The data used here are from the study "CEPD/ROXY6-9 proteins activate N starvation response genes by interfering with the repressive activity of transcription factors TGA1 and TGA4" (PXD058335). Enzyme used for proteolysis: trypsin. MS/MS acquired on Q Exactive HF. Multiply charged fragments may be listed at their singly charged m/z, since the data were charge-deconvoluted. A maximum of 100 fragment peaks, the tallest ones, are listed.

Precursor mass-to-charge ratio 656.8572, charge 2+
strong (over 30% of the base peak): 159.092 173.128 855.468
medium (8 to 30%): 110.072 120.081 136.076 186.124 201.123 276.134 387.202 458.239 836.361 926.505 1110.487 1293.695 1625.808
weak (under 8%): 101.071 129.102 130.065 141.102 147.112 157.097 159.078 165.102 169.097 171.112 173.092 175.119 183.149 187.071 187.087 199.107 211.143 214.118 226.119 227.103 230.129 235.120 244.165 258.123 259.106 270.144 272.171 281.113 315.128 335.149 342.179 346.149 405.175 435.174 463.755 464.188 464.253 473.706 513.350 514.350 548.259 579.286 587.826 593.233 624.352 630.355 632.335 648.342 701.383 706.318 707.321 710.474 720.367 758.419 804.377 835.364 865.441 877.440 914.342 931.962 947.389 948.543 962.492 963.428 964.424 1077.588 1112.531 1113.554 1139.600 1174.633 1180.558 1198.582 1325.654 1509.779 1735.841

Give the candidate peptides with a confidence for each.
SLWAPGASTVAPR
Conf.: very strong, 99%

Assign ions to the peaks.
141.102  int. AP-CO
159.078  int. AS
159.092  W immonium
169.097  int. AP
171.112  int. VA
173.128  a(2)
175.119  y(1)
201.123  b(2)
226.119  int. APG
230.129  int. WA-CO
258.123  int. WA
272.171  y(2)
387.202  b(3)
458.239  b(4)
463.755  y(10)²⁺
630.355  y(6)
648.342  precursor-NH3²⁺
758.419  y(8)
855.468  y(9)
926.505  y(10)

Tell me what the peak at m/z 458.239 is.
You are looking at b(4) at m/z 458.239, which corresponds to the first 4 residues (SLWA), charge 1+.

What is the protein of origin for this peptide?
Ubiquitin carboxyl-terminal hydrolase 8 (UBP8, Q9C585), residues 337 to 349; it is shared, with other genes numbering 3.

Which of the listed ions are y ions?
y1, y2, y6, y8, y9 and y10.